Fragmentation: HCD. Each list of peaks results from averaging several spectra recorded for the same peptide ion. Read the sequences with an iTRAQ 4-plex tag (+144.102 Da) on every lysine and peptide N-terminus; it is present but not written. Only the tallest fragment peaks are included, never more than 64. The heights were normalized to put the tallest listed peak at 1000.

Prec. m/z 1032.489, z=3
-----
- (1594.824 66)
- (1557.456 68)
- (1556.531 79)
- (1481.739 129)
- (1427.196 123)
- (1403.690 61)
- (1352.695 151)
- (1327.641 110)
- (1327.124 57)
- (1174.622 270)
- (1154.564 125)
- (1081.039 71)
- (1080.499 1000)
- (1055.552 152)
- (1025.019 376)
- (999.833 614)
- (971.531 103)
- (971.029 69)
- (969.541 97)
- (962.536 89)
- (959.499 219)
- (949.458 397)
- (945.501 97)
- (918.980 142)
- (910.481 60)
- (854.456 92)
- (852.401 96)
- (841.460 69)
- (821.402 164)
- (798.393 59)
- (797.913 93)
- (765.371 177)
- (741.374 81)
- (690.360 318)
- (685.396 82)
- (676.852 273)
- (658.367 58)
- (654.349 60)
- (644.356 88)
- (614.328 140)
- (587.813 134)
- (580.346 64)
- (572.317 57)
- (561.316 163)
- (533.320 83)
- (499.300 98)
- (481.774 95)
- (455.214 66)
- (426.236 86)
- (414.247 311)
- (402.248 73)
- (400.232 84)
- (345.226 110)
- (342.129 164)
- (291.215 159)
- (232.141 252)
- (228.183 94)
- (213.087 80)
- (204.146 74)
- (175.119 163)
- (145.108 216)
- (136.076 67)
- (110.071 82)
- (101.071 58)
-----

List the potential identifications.
#1 SLS[+79.9663]FEMQPDELLEKPMSPMQYAR | near certain

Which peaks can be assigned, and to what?
mz,ion
175.119,y1
765.371,y6
852.401,y7
1080.499,y9
1352.695,y10
676.852,y10(2+)
1481.739,y11
741.374,y11(2+)
1594.824,y12
797.913,y12(2+)
854.456,y13(2+)
918.980,y14(2+)
1025.019,y16(2+)
1154.564,y18(2+)
232.141,b1
345.226,b2
1327.124,y21-H3PO4(2+)
414.247,b3-H3PO4
561.316,b4-H3PO4
690.360,b5-H3PO4
821.402,b6-H3PO4
949.458,b7-H3PO4
959.499,b14-H3PO4(2+)
204.146,a1
999.833,precursor-H3PO4(3+)
213.087,internal-PD
342.129,internal-PDE
402.248,internal-EK
455.214,internal-PDEL
499.300,internal-EKP
101.071,imm. Q
136.076,imm. Y
145.108,intact tag
1327.641,y21-H3PO4(2+) iso1

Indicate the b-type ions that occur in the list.
b1 and b2.

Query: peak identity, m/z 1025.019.
The peak at m/z 1025.019 belongs to y16(2+), i.e. the last 16 residues (PDELLEKPMSPMQYAR), charge 2+.

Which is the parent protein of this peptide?
Influenza virus NS1A-binding protein homolog (Ivns1abp, Q920Q8), residues 336 to 358.

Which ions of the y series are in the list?
y1, y6, y7, y9, y10, y11, y12, y13, y14, y16 and y18.